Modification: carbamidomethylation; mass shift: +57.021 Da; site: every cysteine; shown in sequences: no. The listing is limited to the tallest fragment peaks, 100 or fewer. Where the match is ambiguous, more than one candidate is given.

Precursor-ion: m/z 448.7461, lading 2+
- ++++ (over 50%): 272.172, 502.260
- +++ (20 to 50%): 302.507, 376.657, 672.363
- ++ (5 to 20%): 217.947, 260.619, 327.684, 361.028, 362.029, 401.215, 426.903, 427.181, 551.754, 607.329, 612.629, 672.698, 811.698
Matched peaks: y2 272.17; y6-H2O^2 327.68; y3 401.22; y4 502.26; y6 672.36
Peptide: [-17.0265]-QLGLTEPR
Probability correct: 99%
Modifications: cyclisation to pyroglutamate on the N-terminus
Elemental formula: C39H65N11O13
Calculated monoisotopic mass: 895.4763 Da
Mass error: +1.5 ppm
Matched intensity: 56%
Bonds covered: 4 of 7
Protein match: Ephrin type-B receptor 2 (EPHB2, P29323)
Position in protein: 385-392

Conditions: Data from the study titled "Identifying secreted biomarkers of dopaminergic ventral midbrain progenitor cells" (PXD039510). The biological source of the sample is Homo sapiens. Experimental condition: method: label-free LC-MS/MS, Q Exactive HF-X. The digest was prepared with trypsin. Fragmentation mode: HCD.